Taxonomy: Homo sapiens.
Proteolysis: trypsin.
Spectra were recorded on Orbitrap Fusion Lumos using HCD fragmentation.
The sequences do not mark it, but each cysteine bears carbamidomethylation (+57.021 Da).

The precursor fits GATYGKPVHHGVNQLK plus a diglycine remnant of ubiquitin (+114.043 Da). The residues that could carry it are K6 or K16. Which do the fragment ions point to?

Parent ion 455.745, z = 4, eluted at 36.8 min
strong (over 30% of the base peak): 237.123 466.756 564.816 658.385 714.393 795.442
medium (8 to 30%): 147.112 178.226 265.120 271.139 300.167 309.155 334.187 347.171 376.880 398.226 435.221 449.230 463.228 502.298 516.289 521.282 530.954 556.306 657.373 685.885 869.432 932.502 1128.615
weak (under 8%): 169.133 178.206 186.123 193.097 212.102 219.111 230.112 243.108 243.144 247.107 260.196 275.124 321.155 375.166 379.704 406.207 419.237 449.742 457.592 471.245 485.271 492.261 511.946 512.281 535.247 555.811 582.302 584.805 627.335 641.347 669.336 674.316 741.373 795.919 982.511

Fits K6, not K16: y10++ at 564.816, y6 at 658.385 and y7 at 795.442. The modification is placed on K6, which gives GATYGK[+114.0429]PVHHGVNQLK.

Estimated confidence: firm
Peak labels: 147.11 y1, 212.10 b3-H2O, 230.11 b3, 243.11 internal-NQ, 260.20 y2, 271.14 internal-GVN, 275.12 internal-HH, 300.17 internal-GK[+114.0429], 334.19 internal-PVH, 375.17 b4-H2O, 376.88 y10+++, 398.23 y7++, 457.59 y11+++, 463.23 internal-YGK[+114.0429], 466.76 y8++, 471.25 internal-PVHH, 485.27 y4-NH3, 502.30 y4, 516.29 y9++, 530.95 y13+++, 556.31 y10-NH3++, 564.82 y10++, 627.34 internal-PVHHGV, 658.39 y6, 674.32 b6-H2O, 685.89 y11++, 714.39 y12++, 795.44 y7, 795.92 y13++, 932.50 y8, 1128.62 y10